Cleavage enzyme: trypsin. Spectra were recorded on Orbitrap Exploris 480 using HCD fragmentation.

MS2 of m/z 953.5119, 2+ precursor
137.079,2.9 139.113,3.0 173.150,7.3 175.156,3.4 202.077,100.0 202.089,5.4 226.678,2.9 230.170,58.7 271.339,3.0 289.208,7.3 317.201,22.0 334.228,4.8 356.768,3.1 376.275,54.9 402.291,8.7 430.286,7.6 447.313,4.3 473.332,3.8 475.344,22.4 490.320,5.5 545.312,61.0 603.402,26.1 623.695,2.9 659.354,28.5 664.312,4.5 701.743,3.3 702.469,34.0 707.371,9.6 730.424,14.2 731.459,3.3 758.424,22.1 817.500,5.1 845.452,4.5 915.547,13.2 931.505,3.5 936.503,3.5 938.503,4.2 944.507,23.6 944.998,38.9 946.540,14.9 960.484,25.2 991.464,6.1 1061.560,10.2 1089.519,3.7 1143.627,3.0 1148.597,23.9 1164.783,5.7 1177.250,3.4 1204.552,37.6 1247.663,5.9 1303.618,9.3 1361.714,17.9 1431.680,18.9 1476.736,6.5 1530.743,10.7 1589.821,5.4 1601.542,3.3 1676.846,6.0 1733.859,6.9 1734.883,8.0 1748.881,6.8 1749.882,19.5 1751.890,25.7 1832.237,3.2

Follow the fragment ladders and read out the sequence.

The precursor, m/z 953.5119 with charge state 2+, has neutral mass 1905.009 Da.

y series, C-terminal residue first, counted from water plus a proton (19.018):
y1 376.275: +357.257 = K(+229.16)
y2 475.344: +99.069 = V
y3 603.402: +128.058 = Q
y4 702.469: +99.067 = V
y5 817.500: +115.031 = D
y6 946.540: +129.040 = E
y7 1061.560: +115.020 = D
y8 1148.597: +87.037 = S
y9 1247.663: +99.066 = V
y10 1361.714: +114.051 = N
y11 1476.736: +115.022 = D
y12 1589.821: +113.085 = L/I
MH+ - last y ion: 316.20 = S with the terminal +229.16

Start at 1.007 (a proton) and follow the b series from the N-terminus:
b1 317.201: +316.194 = S with the terminal +229.16
b2 430.286: +113.085 = L/I
b3 545.312: +115.026 = D
b4 659.354: +114.042 = N
b5 758.424: +99.070 = V
b6 845.452: +87.028 = S
b7 960.484: +115.032 = D
b8 1089.519: +129.035 = E
b9 1204.552: +115.033 = D
b10 1303.618: +99.066 = V
b11 1431.680: +128.062 = Q
b12 1530.743: +99.063 = V
Final b -> MH+ less water: 357.26 = K(+229.16)

Calculated mass 1905.010 Da; matched peptide [TMT6plex]-SLDNVSDEDVQVK[TMT6plex]. The ladders do not distinguish L from I.

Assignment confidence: 0.99
Fragment matches:
230.170  tag ion
289.208  a1
317.201  b1
376.275  y1
402.291  a2
430.286  b2
475.344  y2
545.312  b3
603.402  y3
659.354  b4
702.469  y4
730.424  a5
758.424  b5
817.500  y5
845.452  b6
944.507  precursor-H2O++
944.998  precursor-NH3++
946.540  y6
960.484  b7
1061.560  y7
1089.519  b8
1148.597  y8
1204.552  b9
1247.663  y9
1303.618  b10
1361.714  y10
1431.680  b11
1476.736  y11
1530.743  b12
1589.821  y12